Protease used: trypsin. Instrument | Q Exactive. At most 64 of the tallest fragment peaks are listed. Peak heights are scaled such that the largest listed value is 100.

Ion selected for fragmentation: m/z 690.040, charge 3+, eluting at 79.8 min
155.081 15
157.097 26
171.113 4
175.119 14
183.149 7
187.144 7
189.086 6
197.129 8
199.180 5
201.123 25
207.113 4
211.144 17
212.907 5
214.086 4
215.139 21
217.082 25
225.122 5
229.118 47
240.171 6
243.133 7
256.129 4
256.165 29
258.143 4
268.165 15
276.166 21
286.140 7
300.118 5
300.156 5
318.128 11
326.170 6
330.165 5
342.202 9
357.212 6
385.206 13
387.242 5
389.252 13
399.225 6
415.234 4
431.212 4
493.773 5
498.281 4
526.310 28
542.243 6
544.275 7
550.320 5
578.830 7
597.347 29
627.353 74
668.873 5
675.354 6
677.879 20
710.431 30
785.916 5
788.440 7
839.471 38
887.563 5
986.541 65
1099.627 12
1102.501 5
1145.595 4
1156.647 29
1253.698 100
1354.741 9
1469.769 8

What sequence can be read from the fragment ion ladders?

The 3+ precursor ion, m/z 690.040, has neutral mass 2067.098 Da.

Reading the y ions from the C-terminus, with water plus a proton (19.018) as the start:
y1 175.119: +156.101 = R
y2 276.166: +101.047 = T
y3 389.252: +113.086 = L/I
y4 526.310: +137.058 = H
y5 597.347: +71.037 = A
y6 710.431: +113.084 = L/I
y7 839.471: +129.040 = E
y8 986.541: +147.070 = F
y9 1099.627: +113.086 = L/I
y10 1156.647: +57.020 = G
y11 1253.698: +97.051 = P
y12 1354.741: +101.043 = T
y13 1469.769: +115.028 = D
Gap between the last y ion and the whole peptide (MH+): 598.34 = unidentified residues

b series, N-terminal residue first, counted from a proton (1.007):
b? 157.097: +156.090 = a mass that would fit R, or G + V
b? 256.165: +99.068 = V
b? 385.206: +129.041 = E

Across the two ladders, b 385.206 to the complement of y 1469.769: 214.14 = a mass that would fit L/I + T

The steps fix [156.090]VE[214.14]DTPGLFELAHLTR, where a mass stands for residues that they leave open. Leu and Ile weigh the same, so both are written L.

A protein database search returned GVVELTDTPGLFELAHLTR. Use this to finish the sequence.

Gap 156.090 -> GV (156.090)
Gap 214.14 -> LT (214.132)
The peptide's calculated mass is 2067.100 Da.

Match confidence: very high
What each peak is:
175.119 → y1
276.166 → y2
389.252 → y3
526.310 → y4
597.347 → y5
710.431 → y6
839.471 → y7
986.541 → y8
493.773 → y8(2+)
1099.627 → y9
550.320 → y9(2+)
1156.647 → y10
578.830 → y10(2+)
1253.698 → y11
627.353 → y11(2+)
1354.741 → y12
677.879 → y12(2+)
1469.769 → y13
785.916 → y14(2+)
157.097 → b2
256.165 → b3
385.206 → b4
668.873 → y12-H2O(2+)
357.212 → a4
155.081 → PG internal
171.113 → GL internal
187.144 → LT-CO internal
189.086 → TD-CO internal
197.129 → LT-H2O internal
201.123 → VE-CO internal
215.139 → LT internal
217.082 → TD internal
225.122 → EL-H2O internal
229.118 → VE internal
243.133 → EL internal
256.129 → TPG internal
268.165 → PGL internal
300.118 → TDT-H2O internal
318.128 → TDT internal
330.165 → LTD internal
342.202 → VEL internal
415.234 → PGLF internal
431.212 → LTDT internal
544.275 → PGLFE internal